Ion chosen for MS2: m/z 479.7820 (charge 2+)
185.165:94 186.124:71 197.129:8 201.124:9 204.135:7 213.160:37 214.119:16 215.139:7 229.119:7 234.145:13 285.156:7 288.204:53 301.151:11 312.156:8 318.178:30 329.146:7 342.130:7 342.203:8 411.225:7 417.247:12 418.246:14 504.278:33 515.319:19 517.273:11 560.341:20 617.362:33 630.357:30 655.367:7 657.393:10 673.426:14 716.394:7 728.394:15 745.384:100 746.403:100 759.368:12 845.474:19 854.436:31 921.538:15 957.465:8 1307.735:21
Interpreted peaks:
ion	m/z
y2	204.135
y3	318.178
y4	417.247
y5	504.278
y6	617.362
y7	746.403
y8	845.474
b2	213.160
b3	342.203
y2-H2O	186.124
y3-NH3	301.151
y7-H2O	728.394
a2	185.165
int(IS)	201.124
int(VN)	214.119
int(VE)	229.119
ID: LVEISVNGK
Certainty: 0.99
Molecular formula: C42H75N11O14 | Precursor mass error: -0.1 ppm | Explained intensity: 54% | From protein: ATP-dependent RNA helicase DOB1 (MTR4, P47047) | Residues: 679-687 | Taxon: Saccharomyces cerevisiae | Precursor neutral mass: 957.549 Da | Order not fixed by the main ion series: G8-K9

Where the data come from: The sample was obtained from Saccharomyces cerevisiae. Experimental condition: material: affinity pull-down eluate. The digest was prepared with trypsin. The instrument was Orbitrap Fusion Lumos. Fragments with a clear isotope pattern were recalculated as singly charged ions.